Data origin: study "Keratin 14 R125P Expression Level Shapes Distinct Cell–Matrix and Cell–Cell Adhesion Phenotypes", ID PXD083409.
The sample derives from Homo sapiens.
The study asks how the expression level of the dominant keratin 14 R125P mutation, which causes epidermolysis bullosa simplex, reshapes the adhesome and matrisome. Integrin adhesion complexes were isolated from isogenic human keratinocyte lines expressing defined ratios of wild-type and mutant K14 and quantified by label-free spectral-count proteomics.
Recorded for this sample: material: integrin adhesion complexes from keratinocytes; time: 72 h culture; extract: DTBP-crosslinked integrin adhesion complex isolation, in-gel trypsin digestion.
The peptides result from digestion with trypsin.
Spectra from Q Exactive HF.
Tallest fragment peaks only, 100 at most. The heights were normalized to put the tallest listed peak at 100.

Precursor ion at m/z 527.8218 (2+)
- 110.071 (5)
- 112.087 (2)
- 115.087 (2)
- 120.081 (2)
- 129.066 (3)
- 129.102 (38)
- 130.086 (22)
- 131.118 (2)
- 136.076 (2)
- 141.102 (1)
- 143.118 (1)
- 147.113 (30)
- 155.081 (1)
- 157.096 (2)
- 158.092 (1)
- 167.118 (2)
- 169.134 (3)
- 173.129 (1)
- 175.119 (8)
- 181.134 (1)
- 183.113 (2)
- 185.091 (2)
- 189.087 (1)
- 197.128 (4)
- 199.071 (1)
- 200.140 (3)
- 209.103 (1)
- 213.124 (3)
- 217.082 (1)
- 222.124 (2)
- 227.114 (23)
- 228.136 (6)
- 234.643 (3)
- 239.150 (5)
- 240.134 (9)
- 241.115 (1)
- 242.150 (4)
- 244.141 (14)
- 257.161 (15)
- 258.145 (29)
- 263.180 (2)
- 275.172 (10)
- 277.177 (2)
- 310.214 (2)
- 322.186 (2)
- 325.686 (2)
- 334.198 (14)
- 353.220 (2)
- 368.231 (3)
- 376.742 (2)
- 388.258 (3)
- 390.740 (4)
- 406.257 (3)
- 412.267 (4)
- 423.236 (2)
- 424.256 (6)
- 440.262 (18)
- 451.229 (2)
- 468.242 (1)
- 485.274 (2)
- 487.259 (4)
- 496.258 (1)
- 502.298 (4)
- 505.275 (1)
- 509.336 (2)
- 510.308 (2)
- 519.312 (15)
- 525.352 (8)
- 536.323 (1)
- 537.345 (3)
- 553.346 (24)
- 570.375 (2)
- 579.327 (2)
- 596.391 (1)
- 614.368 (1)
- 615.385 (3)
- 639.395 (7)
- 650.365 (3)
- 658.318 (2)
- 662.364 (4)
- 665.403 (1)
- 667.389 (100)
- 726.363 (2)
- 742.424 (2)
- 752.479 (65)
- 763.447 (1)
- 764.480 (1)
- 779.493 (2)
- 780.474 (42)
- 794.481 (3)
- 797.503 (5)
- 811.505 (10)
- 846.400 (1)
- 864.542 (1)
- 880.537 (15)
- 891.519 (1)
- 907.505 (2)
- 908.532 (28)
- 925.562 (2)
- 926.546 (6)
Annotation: 112.087 -> imm(R-NH3) | 129.102 -> y1-H2O | 130.086 -> y1-NH3 | 147.113 -> y1 | 169.134 -> internal PV-CO | 197.128 -> internal PV | 200.140 -> internal IN-CO | 227.114 -> b2-NH3 | 228.136 -> internal IN | 242.150 -> internal IQ | 244.141 -> b2 | 257.161 -> y2-H2O | 258.145 -> y2-NH3 | 275.172 -> y2 | 277.177 -> b5++ | 310.214 -> internal PVI | 325.686 -> b6-NH3++ | 334.198 -> b6++ | 388.258 -> y3 | 390.740 -> b7++ | 406.257 -> y7++ | 412.267 -> a4 | 423.236 -> b4-NH3 | 424.256 -> internal PVIN | 440.262 -> b4 | 485.274 -> y4-NH3 | 502.298 -> y4 | 519.312 -> p-NH3++ | 525.352 -> a5 | 536.323 -> b5-NH3 | 553.346 -> b5 | 615.385 -> y5 | 639.395 -> a6 | 650.365 -> b6-NH3 | 665.403 -> internal PVINIQ | 667.389 -> b6 | 752.479 -> a7 | 763.447 -> b7-NH3 | 780.474 -> b7 | 794.481 -> y7-NH3 | 811.505 -> y7 | 880.537 -> a8 | 908.532 -> b8
Best hit: SRPVINIQK (0.99)
PTMs: none | Molecular formula: C46H83N15O13 | Precursor mass error: -0.4 ppm | Matched intensity: 82% | Bond coverage: 6 of 8 | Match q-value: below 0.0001 | Protein match: Integrin alpha-6 (ITGA6, P23229) | Position in protein: 503-511 | Taxon: Homo sapiens | Precursor neutral mass: 1053.629 Da | Order not shown by the fragments: S1-R2, P3-V4